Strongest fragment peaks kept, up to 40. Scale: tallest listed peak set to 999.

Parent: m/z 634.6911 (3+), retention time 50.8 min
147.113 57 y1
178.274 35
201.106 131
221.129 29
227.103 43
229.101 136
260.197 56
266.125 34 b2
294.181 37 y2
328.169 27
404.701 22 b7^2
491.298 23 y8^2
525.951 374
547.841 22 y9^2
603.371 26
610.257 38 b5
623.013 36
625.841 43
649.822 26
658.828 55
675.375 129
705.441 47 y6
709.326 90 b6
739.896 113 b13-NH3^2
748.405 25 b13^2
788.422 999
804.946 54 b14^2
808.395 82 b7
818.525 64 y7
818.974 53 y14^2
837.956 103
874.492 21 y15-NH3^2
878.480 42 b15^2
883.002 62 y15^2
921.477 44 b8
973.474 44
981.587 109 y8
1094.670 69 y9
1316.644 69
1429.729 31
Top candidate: HQNTEVVLYLARALFK (very strong, 99%)
Mods: none
Precursor mass error: -0.4 ppm
Share of listed intensity explained: 32%
Cleavages seen: 11 of 15
Measured neutral mass: 1901.051 Da
Order not fixed by the main ion series: N3-E5, A11-A13

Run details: Species in the dataset: Homo sapiens and Mus musculus. The sample: genotype: JMJD5 catalytically dead mutant. The proteins were cleaved with trypsin. The instrument in this experiment was Orbitrap Fusion Lumos; ions were fragmented by HCD.